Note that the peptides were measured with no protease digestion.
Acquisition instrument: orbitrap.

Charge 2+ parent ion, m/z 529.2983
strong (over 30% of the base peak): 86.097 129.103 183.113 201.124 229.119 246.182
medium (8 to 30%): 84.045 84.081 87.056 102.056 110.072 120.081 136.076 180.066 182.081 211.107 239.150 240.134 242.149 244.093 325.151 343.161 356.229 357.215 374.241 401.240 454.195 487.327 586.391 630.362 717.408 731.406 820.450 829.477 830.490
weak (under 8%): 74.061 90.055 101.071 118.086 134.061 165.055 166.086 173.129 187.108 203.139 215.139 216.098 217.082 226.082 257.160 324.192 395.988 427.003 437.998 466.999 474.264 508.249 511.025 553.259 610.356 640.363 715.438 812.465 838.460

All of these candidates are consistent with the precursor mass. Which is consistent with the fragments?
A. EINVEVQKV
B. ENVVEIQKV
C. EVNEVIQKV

C

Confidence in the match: 99%
Fragment matches:
84.045,imm E-18
84.081,imm K-17
86.097,imm L/I
87.056,imm N
101.071,imm Q
102.056,a1
118.086,y1
201.124,a2
211.107,b2-18
216.098,int NE-28
226.082,int NE-18
229.119,b2
242.149,int IQ
244.093,int NE
246.182,y2
257.160,int QK
325.151,b3-18
343.161,b3
356.229,y3-18
357.215,y3-17
374.241,y3
454.195,b4-18
487.327,y4
553.259,b5-18
586.391,y5
715.438,y6
812.465,y7-17
829.477,y7